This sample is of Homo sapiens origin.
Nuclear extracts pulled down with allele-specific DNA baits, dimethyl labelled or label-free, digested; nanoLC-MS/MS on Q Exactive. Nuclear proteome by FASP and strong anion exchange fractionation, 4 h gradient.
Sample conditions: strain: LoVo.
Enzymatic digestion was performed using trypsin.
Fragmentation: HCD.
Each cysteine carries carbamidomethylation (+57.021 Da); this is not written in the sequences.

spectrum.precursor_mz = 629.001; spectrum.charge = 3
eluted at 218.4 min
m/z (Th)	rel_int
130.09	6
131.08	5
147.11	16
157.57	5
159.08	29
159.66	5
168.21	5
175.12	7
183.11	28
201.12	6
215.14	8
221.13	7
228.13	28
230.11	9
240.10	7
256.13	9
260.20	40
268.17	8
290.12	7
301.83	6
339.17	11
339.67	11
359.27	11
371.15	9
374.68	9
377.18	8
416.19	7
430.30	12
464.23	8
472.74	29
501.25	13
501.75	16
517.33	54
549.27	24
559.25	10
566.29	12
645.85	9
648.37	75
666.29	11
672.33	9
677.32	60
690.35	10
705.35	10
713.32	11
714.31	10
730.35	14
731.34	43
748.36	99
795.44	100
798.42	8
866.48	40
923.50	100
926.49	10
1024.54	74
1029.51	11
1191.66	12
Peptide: [Carbamyl]-KTFEQALTGAFMSAVIK (prob. 0.99)
PTMs: carbamylation on the N-terminus
Formula: C85H137N21O25S
Monoisotopic mass: 1883.9815 Da
Matched intensity: 77%
Cleavages seen: 13 of 16
Source protein: Transformation/transcription domain-associated protein (TRRAP, Q9Y4A5)
Position in protein: 1016-1032
Organism: Homo sapiens
Observed mass: 1883.981 Da
Residues whose order the peaks leave open: K1-E4
Fragment ions:
ion	m/z
y1+	147.11
y2+	260.20
y3+	359.27
y4+	430.30
y5+	517.33
y6+	648.37
y7+	795.44
y8+	866.48
y9+	923.50
y10+	1024.54
b4+	549.27
b5+	677.32
b5++	339.17
b6+	748.36
b6++	374.68
y1-NH3+	130.09
b2-NH3+	256.13
b6-H2O+	730.35
b6-NH3+	731.34
b8-H2O++	472.74
b9-H2O++	501.25
b9-NH3++	501.75
int TG-CO	131.08
int TG	159.08
int LT	215.14
int TGA	230.11
int MSA	290.12
int TGAF	377.18